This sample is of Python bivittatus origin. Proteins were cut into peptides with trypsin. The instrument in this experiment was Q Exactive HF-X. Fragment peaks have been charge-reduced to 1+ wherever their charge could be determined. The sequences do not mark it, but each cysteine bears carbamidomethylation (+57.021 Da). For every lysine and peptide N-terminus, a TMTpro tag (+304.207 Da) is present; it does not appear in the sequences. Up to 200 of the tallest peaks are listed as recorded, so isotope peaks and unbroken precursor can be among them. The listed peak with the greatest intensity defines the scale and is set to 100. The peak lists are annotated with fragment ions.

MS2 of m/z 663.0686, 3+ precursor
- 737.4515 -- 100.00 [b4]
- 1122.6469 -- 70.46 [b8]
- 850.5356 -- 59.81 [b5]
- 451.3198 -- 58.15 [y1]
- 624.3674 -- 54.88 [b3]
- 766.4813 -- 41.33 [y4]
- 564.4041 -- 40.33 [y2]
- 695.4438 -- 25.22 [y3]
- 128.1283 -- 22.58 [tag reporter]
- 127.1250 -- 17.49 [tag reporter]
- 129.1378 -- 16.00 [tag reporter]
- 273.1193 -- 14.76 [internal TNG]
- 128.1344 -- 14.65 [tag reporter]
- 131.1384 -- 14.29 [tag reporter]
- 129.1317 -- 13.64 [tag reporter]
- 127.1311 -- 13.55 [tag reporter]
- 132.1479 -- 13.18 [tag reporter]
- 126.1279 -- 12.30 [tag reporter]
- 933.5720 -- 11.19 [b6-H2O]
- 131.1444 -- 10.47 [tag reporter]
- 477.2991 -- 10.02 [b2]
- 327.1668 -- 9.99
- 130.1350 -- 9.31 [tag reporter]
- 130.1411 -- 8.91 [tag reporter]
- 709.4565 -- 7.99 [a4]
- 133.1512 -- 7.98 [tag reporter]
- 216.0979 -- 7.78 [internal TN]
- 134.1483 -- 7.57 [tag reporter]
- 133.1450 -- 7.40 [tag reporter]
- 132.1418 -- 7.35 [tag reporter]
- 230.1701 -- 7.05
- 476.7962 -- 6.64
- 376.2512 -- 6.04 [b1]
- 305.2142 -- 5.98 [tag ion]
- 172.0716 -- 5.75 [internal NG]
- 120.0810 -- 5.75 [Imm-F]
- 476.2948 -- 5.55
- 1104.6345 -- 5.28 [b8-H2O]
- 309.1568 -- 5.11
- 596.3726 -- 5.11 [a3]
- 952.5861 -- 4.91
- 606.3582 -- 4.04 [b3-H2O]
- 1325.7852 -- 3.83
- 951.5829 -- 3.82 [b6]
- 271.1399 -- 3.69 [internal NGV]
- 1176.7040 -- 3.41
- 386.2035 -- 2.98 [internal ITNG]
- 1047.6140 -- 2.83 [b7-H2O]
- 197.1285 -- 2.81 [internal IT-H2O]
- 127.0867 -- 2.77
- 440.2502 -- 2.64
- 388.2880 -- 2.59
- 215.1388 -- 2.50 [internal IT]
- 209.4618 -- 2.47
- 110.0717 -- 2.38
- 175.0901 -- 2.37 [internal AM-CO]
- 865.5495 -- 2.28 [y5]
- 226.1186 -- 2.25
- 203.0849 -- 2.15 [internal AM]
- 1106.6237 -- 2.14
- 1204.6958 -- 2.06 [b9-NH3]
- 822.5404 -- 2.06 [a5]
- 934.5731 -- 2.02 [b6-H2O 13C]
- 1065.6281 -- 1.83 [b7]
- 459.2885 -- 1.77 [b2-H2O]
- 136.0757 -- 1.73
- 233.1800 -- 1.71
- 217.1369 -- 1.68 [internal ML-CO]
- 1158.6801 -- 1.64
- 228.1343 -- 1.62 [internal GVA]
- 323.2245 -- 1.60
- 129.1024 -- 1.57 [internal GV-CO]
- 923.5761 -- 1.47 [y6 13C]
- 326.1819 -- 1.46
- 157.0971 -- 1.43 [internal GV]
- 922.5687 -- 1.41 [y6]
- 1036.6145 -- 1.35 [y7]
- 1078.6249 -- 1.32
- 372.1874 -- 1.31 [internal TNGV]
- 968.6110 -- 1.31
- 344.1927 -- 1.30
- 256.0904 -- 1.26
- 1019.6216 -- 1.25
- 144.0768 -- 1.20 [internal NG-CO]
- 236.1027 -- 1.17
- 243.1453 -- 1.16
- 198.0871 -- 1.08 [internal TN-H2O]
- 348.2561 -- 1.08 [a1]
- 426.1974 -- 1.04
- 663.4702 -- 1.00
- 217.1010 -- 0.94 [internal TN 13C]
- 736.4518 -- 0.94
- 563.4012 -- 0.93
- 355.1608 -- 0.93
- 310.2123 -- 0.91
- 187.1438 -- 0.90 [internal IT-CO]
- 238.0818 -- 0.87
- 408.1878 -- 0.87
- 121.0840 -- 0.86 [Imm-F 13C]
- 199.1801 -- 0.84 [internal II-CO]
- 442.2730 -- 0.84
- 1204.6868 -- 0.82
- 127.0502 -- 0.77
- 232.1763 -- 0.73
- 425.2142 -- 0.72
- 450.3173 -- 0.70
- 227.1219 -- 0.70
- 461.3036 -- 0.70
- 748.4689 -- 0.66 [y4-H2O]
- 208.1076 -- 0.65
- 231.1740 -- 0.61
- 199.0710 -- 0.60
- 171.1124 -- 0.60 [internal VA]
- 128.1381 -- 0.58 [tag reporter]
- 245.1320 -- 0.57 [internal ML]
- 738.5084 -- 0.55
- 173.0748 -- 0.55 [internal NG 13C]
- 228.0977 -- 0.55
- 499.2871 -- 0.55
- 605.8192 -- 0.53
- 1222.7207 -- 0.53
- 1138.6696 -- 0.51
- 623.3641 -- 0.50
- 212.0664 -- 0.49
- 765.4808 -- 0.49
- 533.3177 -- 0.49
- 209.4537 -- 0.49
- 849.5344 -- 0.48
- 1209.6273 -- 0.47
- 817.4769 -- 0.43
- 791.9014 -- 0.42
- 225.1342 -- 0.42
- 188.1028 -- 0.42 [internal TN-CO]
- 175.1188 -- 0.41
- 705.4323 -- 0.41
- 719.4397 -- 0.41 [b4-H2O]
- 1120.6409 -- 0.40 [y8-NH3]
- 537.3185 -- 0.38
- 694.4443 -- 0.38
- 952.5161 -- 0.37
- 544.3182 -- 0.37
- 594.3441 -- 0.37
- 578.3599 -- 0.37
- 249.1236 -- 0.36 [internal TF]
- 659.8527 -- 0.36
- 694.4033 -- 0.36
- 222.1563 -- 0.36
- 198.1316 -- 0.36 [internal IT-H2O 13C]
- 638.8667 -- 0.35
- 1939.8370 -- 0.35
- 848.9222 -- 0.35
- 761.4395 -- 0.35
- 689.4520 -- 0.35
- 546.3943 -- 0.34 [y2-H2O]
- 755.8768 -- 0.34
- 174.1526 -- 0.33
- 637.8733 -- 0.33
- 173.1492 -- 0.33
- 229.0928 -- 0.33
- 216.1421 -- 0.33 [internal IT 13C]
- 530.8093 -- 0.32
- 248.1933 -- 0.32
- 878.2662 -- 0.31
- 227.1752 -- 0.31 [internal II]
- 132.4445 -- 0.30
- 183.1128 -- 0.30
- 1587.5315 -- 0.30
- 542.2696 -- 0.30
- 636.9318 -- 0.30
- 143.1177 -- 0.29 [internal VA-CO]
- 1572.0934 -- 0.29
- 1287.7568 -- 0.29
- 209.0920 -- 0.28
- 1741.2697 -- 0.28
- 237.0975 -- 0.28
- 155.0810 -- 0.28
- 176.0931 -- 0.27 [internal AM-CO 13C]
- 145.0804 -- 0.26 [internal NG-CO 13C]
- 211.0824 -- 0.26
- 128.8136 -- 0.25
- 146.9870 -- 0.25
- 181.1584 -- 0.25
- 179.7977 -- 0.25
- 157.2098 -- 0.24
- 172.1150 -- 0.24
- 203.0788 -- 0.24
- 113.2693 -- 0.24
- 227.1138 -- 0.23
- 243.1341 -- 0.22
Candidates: {"ATFIITNGVAMLK": "almost certain"}
Modifications: only the fixed ones
Formula: C79[13C]14H157N17[15N]4O23S
Mass error: +0.3 ppm
Share of listed intensity explained: 87%
Bonds covered: 12 of 12
Protein match: Protein unc-45 homolog B (UNC45B, A0A9F2WF69)
Position in protein: 453-465
Protein's organism: Python bivittatus
Precursor neutral mass: 1986.184 Da
Order taken from the database: none